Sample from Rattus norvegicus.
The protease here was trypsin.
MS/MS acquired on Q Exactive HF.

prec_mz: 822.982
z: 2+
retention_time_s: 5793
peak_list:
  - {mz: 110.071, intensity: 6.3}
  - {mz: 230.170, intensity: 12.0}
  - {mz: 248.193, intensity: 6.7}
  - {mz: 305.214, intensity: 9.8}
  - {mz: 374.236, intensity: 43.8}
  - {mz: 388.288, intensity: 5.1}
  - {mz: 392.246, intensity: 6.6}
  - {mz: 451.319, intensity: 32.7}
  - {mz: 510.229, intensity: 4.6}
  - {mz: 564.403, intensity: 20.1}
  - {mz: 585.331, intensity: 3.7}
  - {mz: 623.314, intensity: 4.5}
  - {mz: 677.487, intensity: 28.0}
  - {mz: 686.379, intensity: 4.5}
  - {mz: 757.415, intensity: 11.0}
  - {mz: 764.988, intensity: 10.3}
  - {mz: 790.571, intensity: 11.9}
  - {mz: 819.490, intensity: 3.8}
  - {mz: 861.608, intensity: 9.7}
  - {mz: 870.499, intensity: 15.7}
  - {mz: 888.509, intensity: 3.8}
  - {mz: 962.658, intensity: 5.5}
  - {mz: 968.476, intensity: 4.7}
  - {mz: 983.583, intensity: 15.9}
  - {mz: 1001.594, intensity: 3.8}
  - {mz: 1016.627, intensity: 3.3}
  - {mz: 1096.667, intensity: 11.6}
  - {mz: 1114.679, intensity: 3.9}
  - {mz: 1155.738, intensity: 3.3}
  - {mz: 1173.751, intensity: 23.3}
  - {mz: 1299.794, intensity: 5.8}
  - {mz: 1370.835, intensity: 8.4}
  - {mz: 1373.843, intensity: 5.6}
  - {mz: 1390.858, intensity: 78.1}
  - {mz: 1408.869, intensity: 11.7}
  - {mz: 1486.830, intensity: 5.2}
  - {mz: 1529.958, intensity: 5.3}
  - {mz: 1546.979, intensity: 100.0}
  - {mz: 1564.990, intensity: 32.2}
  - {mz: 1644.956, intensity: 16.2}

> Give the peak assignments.
ion	m/z
y1 +K[TMTpro]	451.32
y2 +I	564.40
y3 +L	677.49
y4 +I	790.57
y5 +A	861.61
y6 +T	962.66
y8 +PN	1173.75
b6	968.48
y8-18	1155.74
b3-98	585.33
b4-98	686.38
b5-98	757.42
b6-98	870.50
b7-98	983.58
b8-98	1096.67
prec	1644.96
tag ion	305.21

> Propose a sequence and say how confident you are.
[TMTpro]-S[Phospho]PNTAILIK[TMTpro]
Conf.: 99%

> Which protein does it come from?
SRC kinase signaling inhibitor 1 (Srcin1, Q9QXY2), residues 260 to 268; it is shared, with other genes numbering 1.